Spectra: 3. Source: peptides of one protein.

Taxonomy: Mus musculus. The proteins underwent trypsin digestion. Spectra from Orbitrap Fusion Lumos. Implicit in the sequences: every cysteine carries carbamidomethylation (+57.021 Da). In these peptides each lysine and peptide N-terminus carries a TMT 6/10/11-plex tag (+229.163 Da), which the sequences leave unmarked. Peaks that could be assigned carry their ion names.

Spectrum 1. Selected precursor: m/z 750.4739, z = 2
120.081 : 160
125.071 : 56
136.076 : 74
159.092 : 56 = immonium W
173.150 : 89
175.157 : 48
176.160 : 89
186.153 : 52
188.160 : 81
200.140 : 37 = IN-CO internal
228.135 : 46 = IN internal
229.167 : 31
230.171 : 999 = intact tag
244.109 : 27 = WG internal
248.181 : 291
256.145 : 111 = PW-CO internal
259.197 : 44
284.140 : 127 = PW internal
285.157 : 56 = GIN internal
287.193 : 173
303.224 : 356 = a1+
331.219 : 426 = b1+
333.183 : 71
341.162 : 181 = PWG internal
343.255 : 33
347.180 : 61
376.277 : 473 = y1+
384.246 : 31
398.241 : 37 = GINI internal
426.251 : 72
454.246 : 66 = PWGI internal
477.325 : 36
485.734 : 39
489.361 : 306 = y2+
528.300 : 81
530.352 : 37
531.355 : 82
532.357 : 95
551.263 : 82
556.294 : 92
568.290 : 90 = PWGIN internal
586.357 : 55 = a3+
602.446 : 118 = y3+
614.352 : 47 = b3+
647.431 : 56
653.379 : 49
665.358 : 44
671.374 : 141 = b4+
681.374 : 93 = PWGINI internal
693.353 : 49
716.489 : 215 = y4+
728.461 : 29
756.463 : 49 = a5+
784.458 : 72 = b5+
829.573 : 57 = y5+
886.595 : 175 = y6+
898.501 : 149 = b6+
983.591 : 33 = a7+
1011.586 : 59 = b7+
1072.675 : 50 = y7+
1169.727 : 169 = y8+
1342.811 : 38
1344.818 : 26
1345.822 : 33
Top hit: TPWGINIIK
Reliability: very high, 99%

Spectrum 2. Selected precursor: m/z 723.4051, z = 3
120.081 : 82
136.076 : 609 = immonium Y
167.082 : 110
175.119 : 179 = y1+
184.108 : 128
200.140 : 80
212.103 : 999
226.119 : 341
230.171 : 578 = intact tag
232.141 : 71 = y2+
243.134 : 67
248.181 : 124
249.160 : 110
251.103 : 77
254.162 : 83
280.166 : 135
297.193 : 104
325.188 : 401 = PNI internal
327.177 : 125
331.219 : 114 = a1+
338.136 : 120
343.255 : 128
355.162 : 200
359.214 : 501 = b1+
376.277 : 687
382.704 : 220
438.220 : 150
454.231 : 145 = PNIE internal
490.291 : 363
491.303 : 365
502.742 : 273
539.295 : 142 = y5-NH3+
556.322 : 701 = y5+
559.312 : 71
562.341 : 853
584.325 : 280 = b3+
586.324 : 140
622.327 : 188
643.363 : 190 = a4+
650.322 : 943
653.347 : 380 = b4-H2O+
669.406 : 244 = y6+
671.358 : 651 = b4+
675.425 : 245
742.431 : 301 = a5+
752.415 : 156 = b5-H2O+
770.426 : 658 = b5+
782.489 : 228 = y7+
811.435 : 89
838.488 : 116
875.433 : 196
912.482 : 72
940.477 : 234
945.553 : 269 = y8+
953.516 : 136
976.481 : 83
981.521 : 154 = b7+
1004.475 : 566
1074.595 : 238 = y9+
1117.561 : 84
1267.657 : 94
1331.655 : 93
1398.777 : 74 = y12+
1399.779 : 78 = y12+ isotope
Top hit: EPQSVPNIEYLLPNIGR
Reliability: very high, 99%
Probably co-isolated: LM[Oxidation]CPQEIVDYIADK [z=3] - 376.277 y1+; 490.291 b2+; 491.303 y2+; 562.341 y3+; 650.322 b3+; 675.425 y4+; 838.488 y5+; 875.433 b5+; 953.516 y6+; 1004.475 b6+; 1117.561 b7+; 1331.655 b9+

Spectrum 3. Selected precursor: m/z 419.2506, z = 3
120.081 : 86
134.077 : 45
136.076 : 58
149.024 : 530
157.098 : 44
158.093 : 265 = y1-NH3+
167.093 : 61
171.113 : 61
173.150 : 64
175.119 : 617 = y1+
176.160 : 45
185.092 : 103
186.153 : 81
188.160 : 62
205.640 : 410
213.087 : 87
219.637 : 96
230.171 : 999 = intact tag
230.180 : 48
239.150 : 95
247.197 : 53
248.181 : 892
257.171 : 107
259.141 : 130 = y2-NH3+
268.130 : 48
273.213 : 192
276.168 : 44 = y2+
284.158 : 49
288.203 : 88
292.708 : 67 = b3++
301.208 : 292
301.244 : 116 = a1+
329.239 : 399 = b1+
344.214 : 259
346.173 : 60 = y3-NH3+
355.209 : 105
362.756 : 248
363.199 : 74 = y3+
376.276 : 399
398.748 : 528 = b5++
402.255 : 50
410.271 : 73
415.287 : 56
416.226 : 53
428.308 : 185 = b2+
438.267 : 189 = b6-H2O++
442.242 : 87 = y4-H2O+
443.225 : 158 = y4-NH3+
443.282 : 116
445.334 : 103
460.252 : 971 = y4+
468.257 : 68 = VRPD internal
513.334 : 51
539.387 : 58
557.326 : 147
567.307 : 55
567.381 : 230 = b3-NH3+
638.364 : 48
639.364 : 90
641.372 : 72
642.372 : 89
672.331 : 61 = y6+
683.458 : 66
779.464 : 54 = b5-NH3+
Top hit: VVRPDPSTR
Reliability: very high, 99%

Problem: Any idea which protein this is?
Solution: Rho GTPase-activating protein 23 (Arhgap23, Q69ZH9).

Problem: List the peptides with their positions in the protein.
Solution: VVRPDPSTR (466-474), TPWGINIIK (881-889), EPQSVPNIEYLLPNIGR (1109-1125).

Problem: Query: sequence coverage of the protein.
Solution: 35 of the 1483 residues, or 2%.